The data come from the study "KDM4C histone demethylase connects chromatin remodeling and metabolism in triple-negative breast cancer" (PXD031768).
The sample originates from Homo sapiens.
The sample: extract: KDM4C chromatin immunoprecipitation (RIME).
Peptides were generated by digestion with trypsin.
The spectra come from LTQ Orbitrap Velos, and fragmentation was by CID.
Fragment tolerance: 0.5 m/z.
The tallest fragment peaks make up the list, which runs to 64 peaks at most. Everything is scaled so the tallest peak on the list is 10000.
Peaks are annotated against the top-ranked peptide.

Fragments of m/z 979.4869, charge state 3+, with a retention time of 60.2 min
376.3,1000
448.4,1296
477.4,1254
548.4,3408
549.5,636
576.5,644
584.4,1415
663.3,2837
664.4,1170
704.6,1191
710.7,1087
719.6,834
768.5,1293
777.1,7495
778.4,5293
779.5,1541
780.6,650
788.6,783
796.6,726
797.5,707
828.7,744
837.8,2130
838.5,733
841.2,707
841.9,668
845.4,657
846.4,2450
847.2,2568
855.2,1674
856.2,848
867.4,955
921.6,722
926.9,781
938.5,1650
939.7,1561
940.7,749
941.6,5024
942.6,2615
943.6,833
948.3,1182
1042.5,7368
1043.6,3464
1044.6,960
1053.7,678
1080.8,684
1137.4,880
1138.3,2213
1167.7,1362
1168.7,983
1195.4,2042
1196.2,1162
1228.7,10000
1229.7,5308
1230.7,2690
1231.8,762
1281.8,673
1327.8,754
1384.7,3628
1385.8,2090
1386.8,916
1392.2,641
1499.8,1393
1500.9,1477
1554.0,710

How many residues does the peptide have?
22 amino acid residues.

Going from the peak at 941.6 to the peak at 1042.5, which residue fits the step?
The gap amounts to 100.9; the matching residue is threonine (T) at residue mass 101.0.

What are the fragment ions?
376.3: y1 +K(tmt)
477.4: y2 +T
548.4: y3 +A
663.3: y4 +D
941.6: y6 +YD
1042.5: y7 +T
1228.7: y8 +W
1327.8: y9 +V
1384.7: y10 +G
1499.8: y11 +D
828.7: y13^2 +GV
576.5: b3 +AFK(tmt)
704.6: b4 +Q
867.4: b5 +Y
938.5: b6 +A
1167.7: b8 +ND
584.4: b8^2
1281.8: b9 +N
719.6: b11^2 +GV
777.1: b12^2 +D
855.2: b14^2 +GV
948.3: b15^2 +W
1137.4: b18^2 +TYD
1195.4: b19^2 +D
921.6: b6-NH3
796.6: b13-H2O^2
549.5: y3 iso1
664.4: y4 iso1
942.6: y6 iso1
1043.6: y7 iso1
1168.7: b8 iso1
1229.7: y8 iso1
1385.8: y10 iso1
1500.9: y11 iso1

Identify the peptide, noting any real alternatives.
AFK(tmt)QYANDNGVDGVWTYDDATK(tmt), probability 99%